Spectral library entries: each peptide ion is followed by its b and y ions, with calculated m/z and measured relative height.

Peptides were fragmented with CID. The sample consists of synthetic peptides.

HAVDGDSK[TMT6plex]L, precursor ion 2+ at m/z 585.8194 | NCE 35
- 209.103|36 = b2+
- 308.172|13 = b3+
- 423.199|26 = b4+
- 432.237|1 = y6++
- 480.220|6 = b5+
- 481.771|3 = y7++
- 489.360|6 = y2+
- 517.290|11 = y8++
- 520.272|27 = b8++
- 576.392|100 = y3+
- 595.247|13 = b6+
- 682.279|1 = b7+
- 691.419|6 = y4+
- 748.440|36 = y5+
- 863.467|50 = y6+
- 962.536|74 = y7+
- 1033.573|16 = y8+

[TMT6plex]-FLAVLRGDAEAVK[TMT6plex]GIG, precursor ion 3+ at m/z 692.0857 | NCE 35
- 377.239|10 = b1+
- 465.310|13 = b6++
- 490.323|8 = b2+
- 493.821|3 = b7++
- 544.811|1 = y9++
- 551.335|100 = b8++
- 561.360|14 = b3+
- 573.322|1 = y10++
- 586.853|10 = b9++
- 603.403|19 = y4+
- 651.372|38 = y11++
- 660.428|31 = b4+
- 702.471|6 = y5+
- 707.914|4 = y12++
- 736.427|7 = b12++
- 757.449|5 = y13++
- 773.512|33 = b5+
- 792.967|21 = y14++
- 849.509|29 = y15++
- 902.551|6 = y7+
- 915.056|5 = b13++
- 929.613|2 = b6+
- 943.567|4 = b14++
- 973.588|40 = y8+
- 1088.615|1 = y9+
- 1101.662|4 = b8+
- 1145.636|11 = y10+
- 1301.741|1 = b10+
- 1372.779|1 = b11+
- 1471.847|3 = b12+

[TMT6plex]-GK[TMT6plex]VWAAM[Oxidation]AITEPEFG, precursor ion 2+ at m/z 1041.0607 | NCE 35
- 449.203|21 = y4+
- 578.246|12 = y5+
- 609.857|8 = b7++
- 644.450|4 = b2+
- 645.376|32 = b8++
- 679.293|3 = y6+
- 701.918|45 = b9++
- 743.518|27 = b3+
- 752.442|22 = b10++
- 792.377|2 = y7+
- 816.963|100 = b11++
- 863.415|1 = y8+
- 865.489|7 = b12++
- 897.969|15 = y14++
- 929.597|26 = b4+
- 1000.634|14 = b5+
- 1003.545|16 = b14++
- 1010.450|12 = y9+
- 1071.672|8 = b6+
- 1218.707|7 = b7+
- 1289.744|7 = b8+
- 1338.604|8 = y12+
- 1402.828|18 = b9+
- 1503.876|8 = b10+
- 1632.918|29 = b11+

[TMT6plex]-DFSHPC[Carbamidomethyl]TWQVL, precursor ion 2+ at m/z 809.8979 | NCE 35
- 345.197|7 = b1+
- 487.224|4 = b6++
- 492.266|4 = b2+
- 537.747|2 = b7++
- 545.308|2 = y4+
- 579.298|4 = b3+
- 630.787|10 = b8++
- 637.803|2 = y10++
- 646.356|2 = y5+
- 694.816|100 = b9++
- 716.357|35 = b4+
- 744.351|89 = b10++
- 903.439|20 = y7+
- 973.440|4 = b6+
- 1040.498|2 = y8+
- 1074.488|3 = b7+
- 1260.567|3 = b8+
- 1274.599|4 = y10+
- 1388.625|2 = b9+

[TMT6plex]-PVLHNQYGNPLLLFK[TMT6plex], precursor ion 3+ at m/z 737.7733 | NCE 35
- 338.721|1 = b4++
- 376.276|24 = y1+
- 395.742|4 = b5++
- 426.291|2 = b2+
- 459.772|12 = b6++
- 480.328|13 = y6++
- 523.344|49 = y2+
- 537.350|1 = y7++
- 539.375|6 = b3+
- 541.303|13 = b7++
- 569.814|7 = b8++
- 626.835|100 = b9++
- 636.428|95 = y3+
- 647.392|7 = y9++
- 675.362|34 = b10++
- 676.434|12 = b4+
- 711.421|4 = y10++
- 749.512|34 = y4+
- 768.443|1 = y11++
- 788.446|92 = b12++
- 790.477|5 = b5+
- 836.972|7 = y12++
- 844.988|53 = b13++
- 862.596|5 = y5+
- 893.514|2 = y13++
- 918.536|15 = b6+
- 943.049|3 = y14++
- 959.649|29 = y6+
- 1073.692|3 = y7+
- 1081.599|2 = b7+
- 1130.714|7 = y8+
- 1138.621|2 = b8+
- 1252.664|9 = b9+
- 1293.777|2 = y9+

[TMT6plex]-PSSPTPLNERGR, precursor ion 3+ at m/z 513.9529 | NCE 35
- 175.119|9 = y1+
- 194.624|39 = y3++
- 232.140|15 = y2+
- 316.167|7 = y5++
- 327.223|33 = b1+
- 372.709|2 = y6++
- 388.242|13 = y3+
- 414.255|17 = b2+
- 421.236|61 = y7++
- 471.759|11 = y8++
- 501.287|96 = b3+
- 520.286|9 = y9++
- 563.802|20 = y10++
- 598.340|7 = b4+
- 607.318|22 = y11++
- 631.327|24 = y5+
- 654.859|41 = b10++
- 683.370|70 = b11++
- 699.387|100 = b5+
- 744.411|4 = y6+
- 841.464|22 = y7+
- 909.524|4 = b7+
- 1023.567|7 = b8+
- 1039.564|2 = y9+
- 1152.610|15 = b9+

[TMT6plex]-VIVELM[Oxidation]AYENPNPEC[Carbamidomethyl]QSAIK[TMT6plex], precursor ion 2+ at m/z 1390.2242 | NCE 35
- 442.323|15 = b2+
- 489.360|7 = y2+
- 541.391|17 = b3+
- 560.397|7 = y3+
- 647.429|11 = y4+
- 670.434|50 = b4+
- 775.488|2 = y5+
- 783.518|52 = b5+
- 930.553|26 = b6+
- 935.518|24 = y6+
- 998.969|7 = y15++
- 1001.590|39 = b7+
- 1064.561|7 = y7+
- 1161.614|76 = y8+
- 1164.654|35 = b8+
- 1226.109|7 = y19++
- 1275.656|20 = y9+
- 1293.696|57 = b9+
- 1372.709|100 = y10+
- 1407.739|37 = b10+
- 1486.752|63 = y11+
- 1615.795|33 = y12+
- 1618.835|13 = b12+
- 1778.858|24 = y13+
- 1844.930|2 = b14+
- 1849.895|20 = y14+
- 1996.931|9 = y15+

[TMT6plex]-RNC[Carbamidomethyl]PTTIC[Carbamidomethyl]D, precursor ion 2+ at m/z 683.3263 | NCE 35
- 294.075|26 = y2+
- 379.202|1 = b4++
- 386.271|6 = b1+
- 407.159|10 = y3+
- 429.726|10 = b5++
- 480.250|50 = b6++
- 500.314|13 = b2+
- 508.207|2 = y4+
- 536.792|58 = b7++
- 609.255|2 = y5+
- 616.807|100 = b8++
- 660.345|12 = b3+
- 706.308|12 = y6+
- 757.398|2 = b4+
- 858.445|7 = b5+
- 866.338|3 = y7+
- 959.493|13 = b6+
- 1072.577|23 = b7+

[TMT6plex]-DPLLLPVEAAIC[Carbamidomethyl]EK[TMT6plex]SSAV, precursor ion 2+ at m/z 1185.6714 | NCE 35
- 345.197|9 = b1+
- 442.250|3 = b2+
- 555.334|20 = b3+
- 668.418|51 = b4+
- 720.445|6 = y5+
- 781.502|60 = b5+
- 849.488|3 = y6+
- 878.555|2 = b6+
- 977.623|4 = b7+
- 1004.581|6 = b14++
- 1009.519|13 = y7+
- 1013.576|1 = y17++
- 1048.097|7 = b15++
- 1091.613|8 = b16++
- 1106.666|7 = b8+
- 1122.603|8 = y8+
- 1127.132|14 = b17++
- 1193.640|7 = y9+
- 1248.740|5 = b10+
- 1264.677|13 = y10+
- 1361.824|5 = b11+
- 1393.719|8 = y11+
- 1492.788|3 = y12+
- 1589.841|100 = y13+
- 1650.897|2 = b13+
- 1702.925|19 = y14+
- 1816.009|4 = y15+

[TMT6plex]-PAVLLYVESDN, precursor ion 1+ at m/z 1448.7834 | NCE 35
- 497.328|33 = b3+
- 610.413|55 = b4+
- 723.497|94 = b5+
- 886.560|100 = b6+
- 985.628|82 = b7+
- 1114.671|80 = b8+
- 1201.703|24 = b9+
- 1316.730|100 = b10+

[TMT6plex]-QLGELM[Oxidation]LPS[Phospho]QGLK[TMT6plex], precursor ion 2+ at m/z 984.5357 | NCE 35
- 358.229|16 = b1+
- 376.276|42 = y1+
- 469.749|1 = y6++
- 471.313|13 = b2+
- 489.360|6 = y2+
- 528.334|7 = b3+
- 546.381|20 = y3+
- 599.809|3 = y8++
- 656.351|12 = y9++
- 657.377|38 = b4+
- 674.440|32 = y4+
- 720.872|2 = y10++
- 749.383|9 = y11++
- 770.461|41 = b5+
- 805.925|4 = y12++
- 841.438|54 = y5+
- 917.496|66 = b6+
- 938.491|46 = y6+
- 1030.580|100 = b7+
- 1051.575|10 = y7+
- 1127.633|3 = b8+
- 1198.610|12 = y8+
- 1294.632|1 = b9+
- 1311.694|11 = y9+
- 1422.690|4 = b10+
- 1440.737|2 = y10+
- 1479.712|6 = b11+
- 1497.759|5 = y11+
- 1592.796|15 = b12+
- 1610.843|6 = y12+

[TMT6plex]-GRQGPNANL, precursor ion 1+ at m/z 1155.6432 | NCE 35
- 443.293|37 = b2+
- 528.278|5 = y5+
- 571.351|7 = b3+
- 585.299|3 = y6+
- 628.373|10 = b4+
- 713.358|5 = y7+
- 725.426|11 = b5+
- 839.469|37 = b6+
- 869.459|11 = y8+
- 910.506|34 = b7+
- 1024.549|100 = b8+

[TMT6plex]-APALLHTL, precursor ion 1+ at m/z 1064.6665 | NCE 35
- 301.207|3 = b1+
- 370.208|4 = y3+
- 398.260|2 = b2+
- 469.297|19 = b3+
- 483.293|1 = y4+
- 582.381|61 = b4+
- 596.377|2 = y5+
- 667.414|10 = y6+
- 695.465|100 = b5+
- 764.466|62 = y7+
- 832.524|74 = b6+
- 933.572|50 = b7+

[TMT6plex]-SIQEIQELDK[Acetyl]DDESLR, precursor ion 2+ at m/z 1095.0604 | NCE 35
- 317.202|4 = b1+
- 375.235|9 = y3+
- 430.286|10 = b2+
- 504.278|37 = y4+
- 558.345|20 = b3+
- 619.305|46 = y5+
- 687.387|47 = b4+
- 734.332|8 = y6+
- 800.472|36 = b5+
- 904.437|100 = y7+
- 928.530|25 = b6+
- 1019.464|23 = y8+
- 1057.573|33 = b7+
- 1132.548|21 = y9+
- 1170.657|24 = b8+
- 1261.591|17 = y10+
- 1285.684|70 = b9+
- 1389.649|13 = y11+
- 1455.789|8 = b10+
- 1502.733|21 = y12+
- 1570.816|29 = b11+
- 1631.776|11 = y13+
- 1685.843|27 = b12+
- 1759.834|6 = y14+
- 1814.886|7 = b13+
- 1872.919|5 = y15+
- 1901.918|1 = b14+